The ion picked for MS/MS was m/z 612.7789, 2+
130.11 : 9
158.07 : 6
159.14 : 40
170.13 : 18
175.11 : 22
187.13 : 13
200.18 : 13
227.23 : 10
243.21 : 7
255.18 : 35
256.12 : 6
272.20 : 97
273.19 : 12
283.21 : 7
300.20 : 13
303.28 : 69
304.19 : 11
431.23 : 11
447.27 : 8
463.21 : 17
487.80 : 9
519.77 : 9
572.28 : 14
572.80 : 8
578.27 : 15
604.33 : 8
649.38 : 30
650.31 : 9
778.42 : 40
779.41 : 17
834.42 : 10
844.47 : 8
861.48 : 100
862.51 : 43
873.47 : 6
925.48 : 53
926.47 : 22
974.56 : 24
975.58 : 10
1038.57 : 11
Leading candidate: WIM(ox)EAC(cam)DKR (near certain)
Mods: oxidation on M3 and carbamidomethylation on C6 | Chemical formula: C51H81N15O16S2 | Monoisotopic mass: 1223.5427 Da | Precursor mass error: +0.4 ppm | Share of listed intensity explained: 51% | Bonds covered: 7 of 8 | Protein: Small ribosomal subunit protein uS7c (rps7, P48267) | Protein positions: 104-112
Marked peaks:
y1-NH3: 158.07
y1: 175.11
a2: 272.20
b2-NH3: 283.21
b2: 300.20
y2: 303.28
b3: 447.27
y7 2+: 463.21
y8 2+: 519.77
y4: 578.27
y5: 649.38
y5 iso1: 650.31
y6: 778.42
y6 iso1: 779.41
y7: 925.48
y7 iso1: 926.47
y8: 1038.57

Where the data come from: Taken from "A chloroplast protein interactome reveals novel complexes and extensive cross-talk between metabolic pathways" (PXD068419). Origin (species): Chlamydomonas reinhardtii. The sample: material: cells; genotype: expressing Venus-3xFLAG-tagged chloroplast protein; treatment: anti-FLAG affinity purification; medium: TP medium, air bubbling, 150 umol photons m-2 s-1 light; extract: FLAG pull-down eluate, in-gel tryptic digest. Cleaved with trypsin. MS instrument: Orbitrap Fusion Lumos. Fragments were measured at unit resolution, so match them within 0.5 m/z.